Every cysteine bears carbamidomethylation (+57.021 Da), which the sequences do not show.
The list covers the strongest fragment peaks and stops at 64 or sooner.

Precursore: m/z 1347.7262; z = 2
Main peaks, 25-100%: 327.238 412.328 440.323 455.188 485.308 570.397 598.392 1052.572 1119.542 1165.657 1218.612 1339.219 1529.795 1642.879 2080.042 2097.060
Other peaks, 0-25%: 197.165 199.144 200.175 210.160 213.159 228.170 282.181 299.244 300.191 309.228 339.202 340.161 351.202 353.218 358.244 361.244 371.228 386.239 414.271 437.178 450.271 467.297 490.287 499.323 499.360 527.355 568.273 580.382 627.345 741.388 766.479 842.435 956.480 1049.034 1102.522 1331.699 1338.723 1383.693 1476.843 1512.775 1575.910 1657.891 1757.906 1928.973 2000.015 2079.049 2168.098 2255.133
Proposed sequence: KVVISAPAGNDLPTIVYNTNHETLK
Conf.: confident
Mods: none
Molecular formula: C120H196N32O38
Error: -0.4 ppm
Share of listed intensity explained: 86%
Observed mass: 2693.438 Da
Fragment annotation: 199.14 int(VV), 200.18 a2, 210.16 b2-H2O, 213.16 int(VI), 228.17 b2, 282.18 int(VIS-H2O), 299.24 a3, 300.19 int(VIS), 309.23 b3-H2O, 327.24 b3, 340.16 int(PAGN), 361.24 y3, 371.23 int(VISA), 412.33 a4, 440.32 b4, 455.19 int(PAGND), 490.29 y4, 499.36 a5, 527.36 b5, 568.27 int(PAGNDL), 570.40 a6, 580.38 b6-H2O, 598.39 b6, 627.35 y5, 741.39 y6, 766.48 b8, 842.44 y7, 956.48 y8, 1049.03 y19 2+, 1052.57 b11, 1102.52 y9-NH3, 1119.54 y9, 1165.66 b12, 1218.61 y10, 1331.70 y11, 1338.72 precursor-H2O 2+, 1339.22 precursor-NH3 2+, 1476.84 b15, 1512.78 y13-NH3, 1529.80 y13, 1575.91 b16, 1642.88 y14, 1757.91 y15, 1928.97 y17, 2000.02 y18, 2079.05 y19-H2O, 2080.04 y19-NH3, 2097.06 y19, 2168.10 y20, 2255.13 y21

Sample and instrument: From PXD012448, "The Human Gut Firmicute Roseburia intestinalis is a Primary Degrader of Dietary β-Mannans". The sample originates from Roseburia intestinalis L1-82. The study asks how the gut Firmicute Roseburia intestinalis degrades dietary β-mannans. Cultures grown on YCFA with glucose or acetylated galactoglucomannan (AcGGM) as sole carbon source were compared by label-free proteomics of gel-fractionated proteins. Conditions of this sample: strain: L1-82; genome: PRJNA30005; medium: YCFA with 0.5% glucose; time: mid-exponential phase. Digestion protease: trypsin. Instrument used: Q Exactive. Fragmentation used: HCD.